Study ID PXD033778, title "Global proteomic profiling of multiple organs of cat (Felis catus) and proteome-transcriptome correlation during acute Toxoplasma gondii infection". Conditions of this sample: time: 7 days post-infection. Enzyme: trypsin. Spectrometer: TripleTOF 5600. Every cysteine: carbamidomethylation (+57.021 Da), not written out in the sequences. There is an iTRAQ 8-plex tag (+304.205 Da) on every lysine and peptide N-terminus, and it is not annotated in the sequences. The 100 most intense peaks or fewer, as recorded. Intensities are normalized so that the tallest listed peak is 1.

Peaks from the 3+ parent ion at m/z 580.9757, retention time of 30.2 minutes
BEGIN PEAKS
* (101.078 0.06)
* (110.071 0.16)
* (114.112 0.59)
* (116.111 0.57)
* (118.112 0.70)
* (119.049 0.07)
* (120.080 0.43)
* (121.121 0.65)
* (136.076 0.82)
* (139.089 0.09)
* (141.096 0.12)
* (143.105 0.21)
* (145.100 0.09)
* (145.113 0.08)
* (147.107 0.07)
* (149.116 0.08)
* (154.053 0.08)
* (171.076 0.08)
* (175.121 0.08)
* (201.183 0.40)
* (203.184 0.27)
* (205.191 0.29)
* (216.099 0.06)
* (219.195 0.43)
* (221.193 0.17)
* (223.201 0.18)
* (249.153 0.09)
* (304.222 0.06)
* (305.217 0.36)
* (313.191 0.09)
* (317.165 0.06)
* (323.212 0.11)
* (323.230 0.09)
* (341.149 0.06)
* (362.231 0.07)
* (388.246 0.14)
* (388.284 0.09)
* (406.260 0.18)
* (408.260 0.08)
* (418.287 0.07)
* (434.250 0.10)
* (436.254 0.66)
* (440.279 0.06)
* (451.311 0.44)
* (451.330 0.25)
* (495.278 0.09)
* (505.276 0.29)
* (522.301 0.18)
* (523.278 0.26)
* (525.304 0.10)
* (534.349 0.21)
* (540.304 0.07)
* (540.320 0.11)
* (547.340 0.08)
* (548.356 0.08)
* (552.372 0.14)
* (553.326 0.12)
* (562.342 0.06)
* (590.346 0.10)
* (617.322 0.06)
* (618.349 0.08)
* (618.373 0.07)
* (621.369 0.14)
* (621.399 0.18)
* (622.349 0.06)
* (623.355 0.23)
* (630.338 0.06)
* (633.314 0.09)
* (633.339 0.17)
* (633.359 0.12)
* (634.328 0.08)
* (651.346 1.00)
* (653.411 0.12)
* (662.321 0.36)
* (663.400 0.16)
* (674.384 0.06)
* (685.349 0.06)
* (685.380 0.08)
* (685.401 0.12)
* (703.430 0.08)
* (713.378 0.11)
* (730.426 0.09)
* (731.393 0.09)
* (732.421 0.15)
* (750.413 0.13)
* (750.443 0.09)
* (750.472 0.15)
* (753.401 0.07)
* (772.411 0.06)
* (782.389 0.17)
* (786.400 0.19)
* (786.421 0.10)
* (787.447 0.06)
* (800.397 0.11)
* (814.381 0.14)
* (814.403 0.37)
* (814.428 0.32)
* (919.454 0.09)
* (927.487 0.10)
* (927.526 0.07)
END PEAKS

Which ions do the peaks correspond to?
reporter 114.112, reporter 116.111, reporter 118.112, reporter 121.121, Y immonium 136.076, a_1+ 408.260, b_1+ 436.254, y_1+ 451.311, b_2-H2O+ 505.276, b_2+ 523.278, a_3+ 623.355, b_3-H2O+ 633.339, b_3-NH3+ 634.328, b_3+ 651.346, y_3+ 685.380, b_4+ 814.403, y_4+ 814.428, b_5+ 927.487, y_5+ 927.526

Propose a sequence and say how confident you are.
1. MSQYLESM(+15.99)K (confidence 99%)

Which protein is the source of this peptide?
NADH-cytochrome b5 reductase (CYB5R3, A0A1W7GKK0), residues 104 to 112 (not unique: other genes encoding it, 1).

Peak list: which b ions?
b1, b2, b3, b4 and b5.

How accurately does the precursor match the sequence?
Theoretical m/z 580.9755; mass error +0.3 ppm.